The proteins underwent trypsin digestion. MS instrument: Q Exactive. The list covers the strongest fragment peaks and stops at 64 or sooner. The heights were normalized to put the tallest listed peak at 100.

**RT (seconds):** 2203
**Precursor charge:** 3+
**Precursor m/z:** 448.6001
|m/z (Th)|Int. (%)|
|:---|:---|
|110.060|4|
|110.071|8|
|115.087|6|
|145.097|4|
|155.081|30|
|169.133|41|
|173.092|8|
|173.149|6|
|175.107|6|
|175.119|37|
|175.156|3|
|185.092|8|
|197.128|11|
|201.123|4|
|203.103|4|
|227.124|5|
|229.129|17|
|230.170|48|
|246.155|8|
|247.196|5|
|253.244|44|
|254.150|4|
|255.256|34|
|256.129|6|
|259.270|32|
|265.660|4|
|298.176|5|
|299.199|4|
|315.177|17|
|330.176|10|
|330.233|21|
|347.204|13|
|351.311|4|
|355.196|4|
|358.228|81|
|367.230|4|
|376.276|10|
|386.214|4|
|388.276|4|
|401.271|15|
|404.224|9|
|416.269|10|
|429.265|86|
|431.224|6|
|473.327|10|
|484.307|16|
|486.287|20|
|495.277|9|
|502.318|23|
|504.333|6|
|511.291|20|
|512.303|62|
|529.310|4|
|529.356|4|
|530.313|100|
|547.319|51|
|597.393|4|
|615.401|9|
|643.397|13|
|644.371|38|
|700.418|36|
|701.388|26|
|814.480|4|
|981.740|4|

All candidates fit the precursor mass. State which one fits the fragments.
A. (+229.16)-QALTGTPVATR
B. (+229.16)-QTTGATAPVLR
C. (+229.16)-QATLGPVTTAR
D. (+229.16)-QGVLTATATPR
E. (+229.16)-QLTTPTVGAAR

Result: C, (+229.16)-QATLGPVTTAR.

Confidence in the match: confident
Peak assignments:
- b3, 530.313
- b2, 429.265
- b1, 358.228
- b3-H2O, 512.303
- y5, 547.319
- cleaved tag, 230.170
- internal-PV-CO, 169.133
- y6, 644.371
- y1, 175.119
- b5, 700.418
- internal-GP, 155.081
- y7, 701.388
- a3, 502.318
- a1, 330.233
- y2-NH3, 229.129
- a2, 401.271
- y3, 347.204
- b4, 643.397
- internal-PV, 197.128
- y3-NH3, 330.176
- a4, 615.401
- internal-AT, 173.092
- y2, 246.155
- internal-TT-H2O, 185.092
- internal-TT-CO, 175.107
- y4-NH3, 431.224
- internal-PVT, 298.176
- y8, 814.480
- internal-TT, 203.103
- y5-H2O, 529.310
- internal-GPVT, 355.196
- internal-GPV, 254.150
- internal-AT-CO, 145.097
- internal-VT, 201.123